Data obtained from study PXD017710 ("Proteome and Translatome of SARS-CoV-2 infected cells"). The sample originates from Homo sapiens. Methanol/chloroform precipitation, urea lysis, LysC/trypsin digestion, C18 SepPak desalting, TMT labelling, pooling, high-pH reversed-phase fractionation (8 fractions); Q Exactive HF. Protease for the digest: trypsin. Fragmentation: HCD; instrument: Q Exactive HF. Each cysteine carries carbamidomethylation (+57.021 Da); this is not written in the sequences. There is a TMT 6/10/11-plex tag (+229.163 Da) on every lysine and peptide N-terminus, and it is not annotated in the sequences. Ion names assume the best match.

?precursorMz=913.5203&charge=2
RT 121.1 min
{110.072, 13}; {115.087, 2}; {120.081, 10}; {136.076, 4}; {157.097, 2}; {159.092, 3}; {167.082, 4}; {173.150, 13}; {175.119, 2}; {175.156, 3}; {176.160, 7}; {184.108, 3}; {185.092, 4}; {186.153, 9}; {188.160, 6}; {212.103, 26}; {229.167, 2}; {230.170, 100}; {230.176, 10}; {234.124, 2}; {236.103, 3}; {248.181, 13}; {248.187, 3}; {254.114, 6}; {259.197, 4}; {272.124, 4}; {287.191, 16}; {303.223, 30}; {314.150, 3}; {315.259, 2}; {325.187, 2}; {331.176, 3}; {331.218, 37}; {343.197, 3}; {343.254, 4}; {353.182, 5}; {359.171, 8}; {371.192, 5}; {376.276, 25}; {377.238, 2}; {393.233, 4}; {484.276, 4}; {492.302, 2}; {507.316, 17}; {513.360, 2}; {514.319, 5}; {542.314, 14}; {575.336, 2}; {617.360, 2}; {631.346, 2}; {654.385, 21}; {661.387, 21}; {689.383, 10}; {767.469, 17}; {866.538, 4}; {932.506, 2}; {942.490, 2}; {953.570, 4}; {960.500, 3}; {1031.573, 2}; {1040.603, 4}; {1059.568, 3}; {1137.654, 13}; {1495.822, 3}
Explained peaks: 230.170 -> cleaved tag, 331.218 -> b1, 303.223 -> a1, 376.276 -> y1, 654.385 -> y3, 661.387 -> a4, 507.316 -> y2, 767.469 -> y4, 542.314 -> b3, 1137.654 -> y8, 689.383 -> b4, 120.081 -> F immonium, 359.171 -> int PNF, 254.114 -> int PSS-18, 514.319 -> a3, 371.192 -> int PSSV, 953.570 -> y6, 866.538 -> y5, 272.124 -> int PSS, 484.276 -> int PSSVL, 1040.603 -> y7, 960.500 -> b7, 1059.568 -> b8, 1495.822 -> y11, 631.346 -> int PSSVLF, 932.506 -> a7, 942.490 -> b7-18, 1031.573 -> a8
Top hit: TPNFPSSVLFMK
Confidence: firm
Modifications: only the fixed ones
Formula: C80[13C]8H138N16[15N]2O21S
Theoretical neutral mass: 1825.0214 Da
Share of listed intensity explained: 66%
Bonds covered: 10 of 11
Measured neutral mass: 1825.026 Da
Residues the ladder does not order: P2-N3